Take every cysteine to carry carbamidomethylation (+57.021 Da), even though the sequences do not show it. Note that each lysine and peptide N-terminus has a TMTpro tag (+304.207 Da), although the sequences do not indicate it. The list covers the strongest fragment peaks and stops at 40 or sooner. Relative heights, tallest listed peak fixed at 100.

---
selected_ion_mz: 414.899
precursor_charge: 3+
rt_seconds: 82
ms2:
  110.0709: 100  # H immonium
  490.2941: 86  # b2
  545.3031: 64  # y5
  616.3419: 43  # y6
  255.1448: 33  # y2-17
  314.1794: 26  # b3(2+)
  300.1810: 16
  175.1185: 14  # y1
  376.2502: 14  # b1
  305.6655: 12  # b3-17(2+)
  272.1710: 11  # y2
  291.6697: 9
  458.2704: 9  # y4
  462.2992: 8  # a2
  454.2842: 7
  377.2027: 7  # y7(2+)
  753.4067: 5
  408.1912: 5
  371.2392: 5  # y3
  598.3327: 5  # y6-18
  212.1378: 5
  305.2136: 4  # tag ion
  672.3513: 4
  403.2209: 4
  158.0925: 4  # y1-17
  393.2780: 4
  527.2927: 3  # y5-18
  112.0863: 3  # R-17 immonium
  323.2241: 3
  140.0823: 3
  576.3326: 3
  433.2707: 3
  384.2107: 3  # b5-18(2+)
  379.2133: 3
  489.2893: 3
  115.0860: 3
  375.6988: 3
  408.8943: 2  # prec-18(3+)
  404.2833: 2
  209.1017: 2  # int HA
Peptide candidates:
1. ANHASSVPR | 0.99
Elemental formula: C46[13C]7H88N16[15N]2O16; Intensity explained: 85%; Taxon: Homo sapiens; Measured neutral mass: 1241.675 Da; Residues the ladder does not order: none

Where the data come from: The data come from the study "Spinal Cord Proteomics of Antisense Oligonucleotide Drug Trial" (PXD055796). The sample comes from Homo sapiens. Recorded for this sample: run type: fraction series; material: spinal cord tissue; extract: high-pH reversed-phase peptide fraction; fraction: 58. The digesting enzyme was trypsin. Spectra were recorded on Orbitrap Astral using HCD fragmentation.